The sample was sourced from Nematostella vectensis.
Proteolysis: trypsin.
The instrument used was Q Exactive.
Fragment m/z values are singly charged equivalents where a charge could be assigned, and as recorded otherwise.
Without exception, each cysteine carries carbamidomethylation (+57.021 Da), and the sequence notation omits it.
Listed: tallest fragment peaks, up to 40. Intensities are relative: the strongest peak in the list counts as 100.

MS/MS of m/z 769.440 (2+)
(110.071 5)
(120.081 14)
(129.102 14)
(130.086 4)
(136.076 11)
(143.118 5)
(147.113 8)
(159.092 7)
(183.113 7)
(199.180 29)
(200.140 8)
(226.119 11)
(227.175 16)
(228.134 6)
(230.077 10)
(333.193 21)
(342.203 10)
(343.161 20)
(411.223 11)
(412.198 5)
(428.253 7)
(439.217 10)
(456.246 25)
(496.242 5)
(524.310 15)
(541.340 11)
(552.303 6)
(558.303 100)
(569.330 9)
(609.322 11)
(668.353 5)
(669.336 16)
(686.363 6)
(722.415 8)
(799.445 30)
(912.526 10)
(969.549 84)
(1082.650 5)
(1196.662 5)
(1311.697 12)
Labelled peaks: 129.102: y_1-H2O+ | 130.086: y_1-NH3+ | 147.113: y_1+ | 159.092: W immonium | 199.180: a_2+ | 200.140: int NI-CO | 226.119: int QP | 227.175: b_2+ | 228.134: int NI | 230.077: int DN | 333.193: y_2+ | 342.203: b_3+ | 343.161: int LDN | 412.198: int PQW | 428.253: a_4+ | 439.217: b_4-NH3+ | 456.246: b_4+ | 552.303: b_5-NH3+ | 558.303: y_4+ | 569.330: b_5+ | 609.322: b_6-NH3+ | 669.336: y_5-NH3+ | 686.363: y_5+ | 722.415: b_7-NH3+ | 799.445: y_6+ | 912.526: y_7+ | 969.549: y_8+ | 1311.697: y_11+
Top candidate: LLDNIGILQPQWK
Conf.: high, 99%
Not ruled out: none found
Elemental formula: C72H116N18O19; Cleavages seen: 10 of 12; Order not fixed by the main ion series: P10-Q11